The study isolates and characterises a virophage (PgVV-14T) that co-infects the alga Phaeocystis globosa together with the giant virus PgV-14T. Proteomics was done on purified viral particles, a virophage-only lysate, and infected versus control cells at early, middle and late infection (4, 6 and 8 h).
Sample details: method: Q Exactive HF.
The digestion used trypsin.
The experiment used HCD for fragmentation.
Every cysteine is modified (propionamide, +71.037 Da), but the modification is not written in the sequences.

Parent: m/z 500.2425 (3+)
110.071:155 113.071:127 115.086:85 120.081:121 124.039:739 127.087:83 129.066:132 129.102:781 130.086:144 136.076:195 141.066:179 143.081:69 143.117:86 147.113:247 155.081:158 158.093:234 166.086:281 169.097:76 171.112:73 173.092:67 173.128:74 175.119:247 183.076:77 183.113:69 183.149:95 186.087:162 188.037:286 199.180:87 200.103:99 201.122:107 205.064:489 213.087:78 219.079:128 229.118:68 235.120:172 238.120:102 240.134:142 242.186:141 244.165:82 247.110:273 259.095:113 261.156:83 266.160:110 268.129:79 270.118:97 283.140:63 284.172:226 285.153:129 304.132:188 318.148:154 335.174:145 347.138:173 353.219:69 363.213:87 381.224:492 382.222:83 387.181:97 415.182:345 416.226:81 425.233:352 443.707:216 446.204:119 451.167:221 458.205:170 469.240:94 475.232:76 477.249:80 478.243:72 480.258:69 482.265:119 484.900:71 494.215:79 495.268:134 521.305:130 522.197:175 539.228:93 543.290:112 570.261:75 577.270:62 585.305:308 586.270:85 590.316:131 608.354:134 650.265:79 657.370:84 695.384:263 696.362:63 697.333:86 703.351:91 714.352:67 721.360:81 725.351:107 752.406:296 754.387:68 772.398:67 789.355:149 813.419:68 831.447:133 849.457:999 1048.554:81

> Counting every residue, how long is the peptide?
Length: 14 residues.

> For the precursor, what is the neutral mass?
Mass (neutral) 1497.706 Da, computed as (m/z − 1.00728) × 3.

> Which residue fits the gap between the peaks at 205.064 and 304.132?
Gap: 99.068 | Match: valine (V) | Residue mass: 99.068

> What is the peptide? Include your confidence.
GM[Oxidation]VM[Oxidation]AQPGSINPHK
Chance of being right: 95%
Other candidates: n/a

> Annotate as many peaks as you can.
147.113 is y1 +K; 284.172 is y2 +H; 381.224 is y3 +P; 495.268 is y4 +N; 608.354 is y5 +I; 695.384 is y6 +S; 752.406 is y7 +G; 849.457 is y8 +P; 425.233 is y8 2+; 1048.554 is y10 +AQ; 205.064 is b2 +GM[Oxidation]; 304.132 is b3 +V; 451.167 is b4 +M[Oxidation]; 650.265 is b6 +AQ; 129.102 is y1-H2O; 130.086 is y1-NH3; 266.160 is y2-H2O; 363.213 is y3-H2O; 478.243 is y4-NH3; 831.447 is y8-H2O; 416.226 is y8-H2O 2+; 480.258 is y9-H2O 2+; 141.066 is b2-CH4SO; 240.134 is b3-CH4SO; 458.205 is b5-CH4SO; 586.270 is b6-CH4SO; 283.140 is int. QPG; 318.148 is int. VM[Oxidation]A; 347.138 is int. M[Oxidation]AQ; 446.204 is int. VM[Oxidation]AQ; 469.240 is int. PGSIN; 110.071 is Imm-H

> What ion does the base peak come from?
m/z: 849.457 | Ion: y8 | Description: the last 8 residues (PGSINPHK), charge 1+

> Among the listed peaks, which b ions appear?
b2, b3, b4 and b6.